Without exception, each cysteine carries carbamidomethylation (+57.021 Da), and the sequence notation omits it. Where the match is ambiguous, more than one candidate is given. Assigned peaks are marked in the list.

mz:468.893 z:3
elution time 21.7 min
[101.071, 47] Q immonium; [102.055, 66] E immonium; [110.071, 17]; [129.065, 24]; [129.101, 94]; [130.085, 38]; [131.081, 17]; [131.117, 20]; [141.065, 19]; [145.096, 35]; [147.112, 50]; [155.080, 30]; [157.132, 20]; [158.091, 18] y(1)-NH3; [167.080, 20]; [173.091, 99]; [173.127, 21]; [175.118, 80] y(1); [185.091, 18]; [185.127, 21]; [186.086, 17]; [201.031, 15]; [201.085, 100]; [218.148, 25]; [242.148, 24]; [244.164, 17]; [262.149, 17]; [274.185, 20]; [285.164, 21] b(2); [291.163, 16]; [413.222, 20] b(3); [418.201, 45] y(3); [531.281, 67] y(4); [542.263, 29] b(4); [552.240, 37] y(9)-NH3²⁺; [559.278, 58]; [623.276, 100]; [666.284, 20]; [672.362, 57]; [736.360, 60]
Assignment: RQQEM[+15.9949]NALQDR
Chance of being right: 0.99
Molecular formula: C54H93N21O21S | Calculated mass: 1403.6576 Da | Matched intensity: 28% | Bonds covered: 6 of 10 | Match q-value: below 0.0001 | Protein match: Ribosome binding protein 1a (RRBP1, A0A671YV38)

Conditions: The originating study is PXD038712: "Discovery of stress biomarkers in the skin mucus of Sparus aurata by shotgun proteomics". Biological source: Sparus aurata. Gilthead seabream were exposed to mild and more intense levels of different stressors (overcrowding, repeated net-handling, hypoxia) in triplicate tanks, with four fish per tank sampled. Skin mucus proteomes were profiled by shotgun proteomics to find minimally invasive stress biomarkers and stress-related pathway changes. Sample conditions: material: skin mucus; treatment: hypoxia. The digestion used trypsin. MS instrument: Q Exactive.